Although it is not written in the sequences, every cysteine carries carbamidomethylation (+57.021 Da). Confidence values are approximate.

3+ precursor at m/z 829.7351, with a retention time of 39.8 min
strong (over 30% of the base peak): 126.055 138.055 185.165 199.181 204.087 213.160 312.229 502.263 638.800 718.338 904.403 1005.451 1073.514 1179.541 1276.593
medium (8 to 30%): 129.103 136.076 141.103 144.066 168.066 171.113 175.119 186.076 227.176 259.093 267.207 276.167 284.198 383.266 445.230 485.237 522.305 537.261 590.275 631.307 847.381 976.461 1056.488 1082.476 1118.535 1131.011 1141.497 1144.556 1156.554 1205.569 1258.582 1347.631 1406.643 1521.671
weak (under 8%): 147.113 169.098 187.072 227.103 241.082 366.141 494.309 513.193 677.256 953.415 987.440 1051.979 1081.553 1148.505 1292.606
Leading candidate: IISAHGCKVDNSSLTGESEPQ(deam)TR
Chance of being right: 98%
Also possible: nothing close
PTMs: deamidation on Q21
Calculated mass: 2486.1707 Da
Mass error: +5.1 ppm
Matched intensity: 35%
Bonds covered: 16 of 22
Neutral mass: 2486.183 Da
Order not shown by the fragments: S3-A4, G6-V9, P20-Q21
Explained peaks: 175.12 [y1]; 199.18 [a2]; 227.18 [b2]; 276.17 [y2]; 485.24 [y4-NH3]; 494.31 [a5]; 502.26 [y4]; 522.31 [b5]; 631.31 [y5]; 718.34 [y6]; 847.38 [y7]; 904.40 [y8]; 987.44 [y9-H2O]; 1005.45 [y9]; 1051.98 [y19²⁺]; 1081.55 [b10]; 1118.54 [y10]; 1131.01 [y21²⁺]; 1205.57 [y11]; 1292.61 [y12]; 1406.64 [y13]; 1521.67 [y14]

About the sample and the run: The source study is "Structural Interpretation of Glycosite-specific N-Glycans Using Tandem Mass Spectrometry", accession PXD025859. Peptides were generated by digestion with trypsin. Data were collected with HCD fragmentation on Orbitrap Fusion Lumos.